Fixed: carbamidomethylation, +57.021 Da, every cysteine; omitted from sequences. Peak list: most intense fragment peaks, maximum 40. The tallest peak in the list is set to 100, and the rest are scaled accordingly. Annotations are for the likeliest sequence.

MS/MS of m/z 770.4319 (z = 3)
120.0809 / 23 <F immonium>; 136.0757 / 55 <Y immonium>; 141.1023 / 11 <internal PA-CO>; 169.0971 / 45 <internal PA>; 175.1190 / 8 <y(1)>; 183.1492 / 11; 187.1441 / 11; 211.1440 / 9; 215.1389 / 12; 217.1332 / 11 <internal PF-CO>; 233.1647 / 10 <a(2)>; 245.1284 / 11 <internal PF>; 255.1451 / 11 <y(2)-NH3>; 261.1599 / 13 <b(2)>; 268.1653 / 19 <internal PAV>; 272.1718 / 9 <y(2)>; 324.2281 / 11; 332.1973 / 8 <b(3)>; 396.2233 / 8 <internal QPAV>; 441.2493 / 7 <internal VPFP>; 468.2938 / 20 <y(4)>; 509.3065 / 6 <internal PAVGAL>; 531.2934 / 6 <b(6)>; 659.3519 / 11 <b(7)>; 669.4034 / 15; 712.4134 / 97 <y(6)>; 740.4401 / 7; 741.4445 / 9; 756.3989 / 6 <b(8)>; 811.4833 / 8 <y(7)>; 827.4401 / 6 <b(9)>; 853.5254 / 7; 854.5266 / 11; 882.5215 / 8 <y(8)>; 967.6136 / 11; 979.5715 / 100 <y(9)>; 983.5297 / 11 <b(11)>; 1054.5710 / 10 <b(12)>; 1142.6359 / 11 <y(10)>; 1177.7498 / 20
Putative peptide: LFAAGAQPAVGALYPAVPFPVPR (99%)
Mods: none
Precursor error: +0.3 ppm
Intensity explained: 80%
Bond coverage: 16 of 22
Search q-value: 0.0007

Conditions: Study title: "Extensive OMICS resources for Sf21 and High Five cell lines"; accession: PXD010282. Species listed for the study: Spodoptera frugiperda and Trichoplusia ni. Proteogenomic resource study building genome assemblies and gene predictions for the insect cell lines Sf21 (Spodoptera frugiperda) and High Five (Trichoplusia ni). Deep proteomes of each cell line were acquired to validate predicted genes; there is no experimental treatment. Sample details: strain: Sf21; material: cells; extract: tryptic peptides, high pH reversed-phase prefractionated; method: MaxQuant Andromeda peak list, HCD FTMS. Proteolytic enzyme: trypsin. The software merged each recognised isotope cluster into one peak at charge 1.